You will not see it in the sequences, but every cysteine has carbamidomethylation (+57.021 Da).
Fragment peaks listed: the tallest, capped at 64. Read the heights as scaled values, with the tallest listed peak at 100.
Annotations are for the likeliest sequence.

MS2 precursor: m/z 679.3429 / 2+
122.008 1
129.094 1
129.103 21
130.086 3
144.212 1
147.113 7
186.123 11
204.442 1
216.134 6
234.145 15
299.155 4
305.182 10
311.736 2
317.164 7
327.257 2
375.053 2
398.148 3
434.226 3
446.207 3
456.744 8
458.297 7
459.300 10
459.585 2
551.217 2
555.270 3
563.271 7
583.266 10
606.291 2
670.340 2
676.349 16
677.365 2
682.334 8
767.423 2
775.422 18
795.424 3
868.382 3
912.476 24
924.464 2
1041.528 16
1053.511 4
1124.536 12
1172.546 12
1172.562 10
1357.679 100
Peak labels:
ion	m/z
y1	147.11
y2	234.15
y3	305.18
y4	434.23
y5	563.27
y6	676.35
y7	775.42
y8	912.48
y8²⁺	456.74
y9	1041.53
y10	1172.56
b2	186.12
b3	317.16
b4	446.21
b5	583.27
b6	682.33
b7	795.42
b8	924.46
b9	1053.51
b10	1124.54
b11²⁺	606.29
y1-H2O	129.10
y1-NH3	130.09
y2-H2O	216.13
b3-H2O	299.16
a5	555.27
a7	767.42
parent-H2O²⁺	670.34
parent	1357.68
int. MEH	398.15
ID: GKMEHVIEEASK (0.99)
Precursor error: +0.4 ppm
Explained intensity: 87%
Residues the ladder does not order: G1-K2

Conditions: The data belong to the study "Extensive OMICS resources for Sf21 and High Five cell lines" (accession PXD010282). The study's record names Spodoptera frugiperda and Trichoplusia ni. Experimental condition: strain: High Five; material: cells; extract: tryptic peptides, high pH reversed-phase prefractionated; method: MaxQuant Andromeda peak list, HCD FTMS. Enzyme: trypsin. Charge deconvolution was applied to those fragments whose charge was readable.